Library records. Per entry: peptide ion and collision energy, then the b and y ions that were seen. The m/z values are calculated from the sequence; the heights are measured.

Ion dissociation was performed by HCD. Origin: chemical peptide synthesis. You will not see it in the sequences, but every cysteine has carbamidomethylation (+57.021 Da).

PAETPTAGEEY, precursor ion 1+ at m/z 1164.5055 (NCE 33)
169.097 [13] [b2],
182.081 [3] [y1],
298.140 [31] [b3],
311.124 [5] [y2],
399.187 [49] [b4],
496.240 [9] [b5],
568.225 [6] [y5],
597.288 [12] [b6],
668.325 [15] [b7],
669.273 [6] [y6],
725.346 [5] [b8],
766.325 [100] [y7],
854.389 [12] [b9],
867.373 [14] [y8],
983.432 [10] [b10]

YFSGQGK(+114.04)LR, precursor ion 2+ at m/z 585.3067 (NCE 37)
175.119 [11] [y1],
288.203 [5] [y2],
311.139 [9] [b2],
398.171 [1] [b3],
530.341 [4] [y3],
587.362 [28] [y4],
715.421 [9] [y5],
772.442 [29] [y6],
859.474 [100] [y7],
1006.543 [12] [y8]

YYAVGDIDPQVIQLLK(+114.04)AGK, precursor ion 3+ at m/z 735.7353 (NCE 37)
147.113 [8] [y1],
204.134 [18] [y2],
275.171 [37] [y3],
327.134 [100] [b2],
398.171 [69] [b3],
497.239 [8] [b4],
517.309 [53] [y4],
630.393 [38] [y5],
654.904 [16] [y11++],
669.288 [6] [b6],
743.477 [40] [y6],
871.536 [36] [y7],
897.399 [15] [b8],
984.620 [56] [y8],
1083.688 [25] [y9],
1122.510 [10] [b10],
1211.747 [4] [y10],
1308.800 [31] [y11],
1423.827 [8] [y12]

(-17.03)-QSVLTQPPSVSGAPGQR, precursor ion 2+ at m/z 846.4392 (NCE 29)
175.119 [4] [y1],
298.140 [3] [b3],
411.224 [16] [b4],
457.252 [12] [y4],
478.251 [4] [y10++],
512.271 [14] [b5],
526.778 [65] [y11++],
585.310 [2] [y6],
640.330 [2] [b6],
672.342 [10] [y7],
771.411 [2] [y8],
858.443 [2] [y9],
955.496 [7] [y10],
1052.548 [100] [y11],
1180.607 [4] [y12],
1281.655 [2] [y13]

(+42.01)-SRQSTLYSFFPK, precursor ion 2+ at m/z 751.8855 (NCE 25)
147.113 [4] [y1],
244.166 [100] [y2],
286.151 [4] [b2],
358.190 [1] [b6++],
391.234 [17] [y3],
414.210 [1] [b3],
439.722 [4] [b7++],
483.238 [4] [b8++],
538.302 [2] [y4],
602.289 [1] [b5],
625.334 [6] [y5],
630.306 [2] [b10++],
687.364 [2] [y11++],
715.373 [9] [b6],
788.398 [3] [y6],
878.437 [9] [b7],
965.469 [9] [b8],
1089.562 [3] [y9],
1112.537 [28] [b9],
1217.620 [2] [y10],
1259.605 [73] [b10]

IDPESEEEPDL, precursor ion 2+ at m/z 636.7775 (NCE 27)
132.102 [15] [y1],
229.118 [10] [b2],
247.129 [13] [y2],
326.171 [7] [b3],
344.182 [100] [y3],
455.214 [7] [b4],
473.224 [7] [y4],
542.246 [5] [b5],
602.267 [2] [y5],
671.288 [7] [b6],
800.331 [17] [b7],
929.373 [41] [b8],
1026.426 [2] [b9],
1044.437 [7] [y9],
1141.453 [4] [b10]

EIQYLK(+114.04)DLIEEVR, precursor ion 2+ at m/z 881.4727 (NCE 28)
175.119 [19] [y1],
243.134 [7] [b2],
274.187 [23] [y2],
371.193 [49] [b3],
403.230 [19] [y3],
532.273 [53] [y4],
534.256 [37] [b4],
558.306 [10] [y8++],
614.848 [14] [y9++],
645.357 [32] [y5],
647.340 [28] [b5],
696.380 [24] [y10++],
758.441 [27] [y6],
760.409 [42] [y11++],
816.951 [8] [y12++],
873.468 [87] [y7],
889.478 [15] [b6],
1004.505 [8] [b7],
1115.605 [100] [y8],
1228.690 [61] [y9],
1230.673 [14] [b9],
1391.753 [69] [y10],
1519.812 [9] [y11]

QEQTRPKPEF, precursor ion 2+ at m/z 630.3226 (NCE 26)
258.108 [14] [b2],
392.182 [93] [y3],
483.262 [7] [b8++],
501.772 [14] [y8++],
547.783 [38] [b9++],
566.293 [7] [y9++],
617.329 [21] [y5],
643.316 [21] [b5],
773.430 [7] [y6],
868.464 [100] [b7],
874.478 [10] [y7],
1002.537 [31] [y8],
1131.579 [3] [y9]